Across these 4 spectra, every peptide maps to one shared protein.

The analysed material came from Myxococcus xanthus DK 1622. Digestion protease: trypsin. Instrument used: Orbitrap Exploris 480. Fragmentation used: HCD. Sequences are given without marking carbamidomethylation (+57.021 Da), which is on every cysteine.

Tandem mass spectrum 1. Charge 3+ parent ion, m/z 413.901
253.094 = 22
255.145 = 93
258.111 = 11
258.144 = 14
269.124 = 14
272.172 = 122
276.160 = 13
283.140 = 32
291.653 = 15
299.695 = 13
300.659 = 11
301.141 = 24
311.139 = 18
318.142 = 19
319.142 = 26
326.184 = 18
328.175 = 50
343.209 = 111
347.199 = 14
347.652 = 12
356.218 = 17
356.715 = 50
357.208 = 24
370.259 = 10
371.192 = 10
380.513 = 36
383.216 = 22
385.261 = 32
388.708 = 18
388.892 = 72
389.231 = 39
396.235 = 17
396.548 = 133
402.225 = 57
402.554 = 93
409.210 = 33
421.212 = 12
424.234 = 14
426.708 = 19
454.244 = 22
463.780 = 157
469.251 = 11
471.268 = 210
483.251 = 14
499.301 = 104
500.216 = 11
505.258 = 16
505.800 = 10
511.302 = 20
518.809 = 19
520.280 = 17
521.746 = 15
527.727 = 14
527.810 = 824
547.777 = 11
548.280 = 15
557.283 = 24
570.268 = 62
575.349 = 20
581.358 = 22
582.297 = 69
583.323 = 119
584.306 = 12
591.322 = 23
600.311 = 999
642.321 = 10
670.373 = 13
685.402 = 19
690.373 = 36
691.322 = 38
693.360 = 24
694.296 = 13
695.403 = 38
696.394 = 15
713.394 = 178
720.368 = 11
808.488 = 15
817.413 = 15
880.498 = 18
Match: GQGATLNGRPLR
Chance of being right: 0.95
Could also be: n/a
Peak labels: 299.695 [y5^2], 328.175 [internal NGR], 356.715 [y6^2], 385.261 [y3], 463.780 [y8^2], 499.301 [y9^2], 518.809 [y10-H2O^2], 527.810 [y10^2], 581.358 [y5-NH3], 583.323 [y11-NH3^2], 642.321 [b7], 695.403 [y6-NH3], 808.488 [y7-NH3]
Looks chimeric with: LIEQAPR (2+), giving 272.172 [y2], 343.209 [y3], 356.218 [b3], 471.268 [y4], 600.311 [y5], 713.394 [y6]

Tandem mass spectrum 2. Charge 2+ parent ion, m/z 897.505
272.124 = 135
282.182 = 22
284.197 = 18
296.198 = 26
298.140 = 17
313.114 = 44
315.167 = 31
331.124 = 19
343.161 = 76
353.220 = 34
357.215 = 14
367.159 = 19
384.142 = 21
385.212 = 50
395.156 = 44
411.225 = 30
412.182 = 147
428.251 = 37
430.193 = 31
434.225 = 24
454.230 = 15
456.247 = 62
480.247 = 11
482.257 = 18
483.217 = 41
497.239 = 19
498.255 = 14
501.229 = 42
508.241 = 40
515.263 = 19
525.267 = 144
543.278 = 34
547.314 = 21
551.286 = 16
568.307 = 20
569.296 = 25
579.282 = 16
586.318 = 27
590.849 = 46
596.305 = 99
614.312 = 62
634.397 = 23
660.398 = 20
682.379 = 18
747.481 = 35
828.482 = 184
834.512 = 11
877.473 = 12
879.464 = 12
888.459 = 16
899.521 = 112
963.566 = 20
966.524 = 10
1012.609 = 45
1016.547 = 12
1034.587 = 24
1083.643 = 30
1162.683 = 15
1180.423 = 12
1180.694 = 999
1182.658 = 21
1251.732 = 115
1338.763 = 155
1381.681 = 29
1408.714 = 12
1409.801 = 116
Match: GDVIASAPALAPALLSEAK
Chance of being right: 0.99
Could also be: n/a
Peak labels: 272.124 [b3], 282.182 [internal PAL], 284.197 [internal VIA], 353.220 [internal APAL], 357.215 [a4], 385.212 [b4], 428.251 [a5], 434.225 [y4], 456.247 [b5], 525.267 [b6-H2O], 543.278 [b6], 547.314 [y5], 586.318 [a7], 590.849 [y12^2], 596.305 [b7-H2O], 614.312 [b7], 660.398 [y6], 828.482 [y8], 877.473 [b10-H2O], 899.521 [y9], 966.524 [b11], 1012.609 [y10], 1083.643 [y11], 1162.683 [y12-H2O], 1180.694 [y12], 1251.732 [y13], 1338.763 [y14], 1409.801 [y15]

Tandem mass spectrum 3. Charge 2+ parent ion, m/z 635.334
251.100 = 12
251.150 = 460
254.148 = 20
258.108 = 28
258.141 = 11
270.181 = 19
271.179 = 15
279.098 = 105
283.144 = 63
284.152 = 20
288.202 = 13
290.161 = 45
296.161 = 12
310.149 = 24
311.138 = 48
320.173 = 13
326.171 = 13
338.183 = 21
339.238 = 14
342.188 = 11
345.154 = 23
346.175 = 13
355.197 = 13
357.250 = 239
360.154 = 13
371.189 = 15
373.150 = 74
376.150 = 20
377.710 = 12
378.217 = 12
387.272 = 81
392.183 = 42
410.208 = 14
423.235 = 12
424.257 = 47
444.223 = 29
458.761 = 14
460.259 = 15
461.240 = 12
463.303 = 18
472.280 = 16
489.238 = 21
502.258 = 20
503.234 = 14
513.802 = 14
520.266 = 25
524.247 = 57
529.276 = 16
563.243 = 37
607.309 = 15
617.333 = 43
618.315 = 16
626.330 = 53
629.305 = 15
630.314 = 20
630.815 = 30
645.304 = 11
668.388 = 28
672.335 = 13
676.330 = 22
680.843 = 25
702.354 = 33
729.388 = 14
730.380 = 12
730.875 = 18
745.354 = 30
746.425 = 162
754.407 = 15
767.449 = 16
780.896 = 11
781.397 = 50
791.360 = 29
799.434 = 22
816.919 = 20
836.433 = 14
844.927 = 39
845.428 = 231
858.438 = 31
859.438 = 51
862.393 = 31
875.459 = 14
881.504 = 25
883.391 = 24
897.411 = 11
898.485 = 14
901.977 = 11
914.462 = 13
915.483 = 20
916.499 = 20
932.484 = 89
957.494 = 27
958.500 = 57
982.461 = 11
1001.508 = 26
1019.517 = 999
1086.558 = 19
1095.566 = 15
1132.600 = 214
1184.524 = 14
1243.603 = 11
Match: HISGEPFDVLR
Chance of being right: 0.99
Could also be: n/a
Peak labels: 251.150 [b2], 271.179 [y2-NH3], 288.202 [y2], 320.173 [b3-H2O], 338.183 [b3], 360.154 [internal PFD], 387.272 [y3], 524.247 [b5], 626.330 [precursor-H2O^2], 729.388 [y6-NH3], 746.425 [y6], 858.438 [y7-NH3], 875.459 [y7], 883.391 [b8], 914.462 [y8-H2O], 932.484 [y8], 982.461 [b9], 1001.508 [y9-H2O], 1019.517 [y9], 1132.600 [y10]

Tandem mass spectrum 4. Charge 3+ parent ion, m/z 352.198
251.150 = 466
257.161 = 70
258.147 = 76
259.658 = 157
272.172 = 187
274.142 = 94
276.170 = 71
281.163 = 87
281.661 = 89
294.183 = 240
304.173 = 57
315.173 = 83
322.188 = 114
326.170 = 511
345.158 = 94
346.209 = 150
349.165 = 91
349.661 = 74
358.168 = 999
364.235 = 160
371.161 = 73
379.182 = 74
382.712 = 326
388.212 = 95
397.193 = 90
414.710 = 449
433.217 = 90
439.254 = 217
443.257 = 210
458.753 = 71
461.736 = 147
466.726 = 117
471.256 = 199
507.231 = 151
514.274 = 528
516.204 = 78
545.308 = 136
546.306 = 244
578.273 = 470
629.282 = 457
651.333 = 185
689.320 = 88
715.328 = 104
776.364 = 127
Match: LILHAQGM[Oxidation]R
Chance of being right: 0.99
Could also be: n/a
Peak labels: 322.188 [internal LHA], 326.170 [y6-CH4SO^2], 349.661 [y6-NH3^2], 358.168 [y6^2], 364.235 [internal ILH], 379.182 [y3], 382.712 [y7-CH4SO^2], 414.710 [y7^2], 439.254 [y8-CH4SO^2], 471.256 [y8^2], 507.231 [y4], 514.274 [y5-CH4SO], 578.273 [y5], 651.333 [y6-CH4SO], 715.328 [y6]

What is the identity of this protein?
Inositol-1-monophosphatase (suhB, Q1DB15).

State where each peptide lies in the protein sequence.
GQGATLNGRPLR (132-143), LILHAQGMR (177-185), HISGEPFDVLR (231-241), GDVIASAPALAPALLSEAK (242-260).

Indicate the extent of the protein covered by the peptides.
A total of 51 of 273 residues (19%).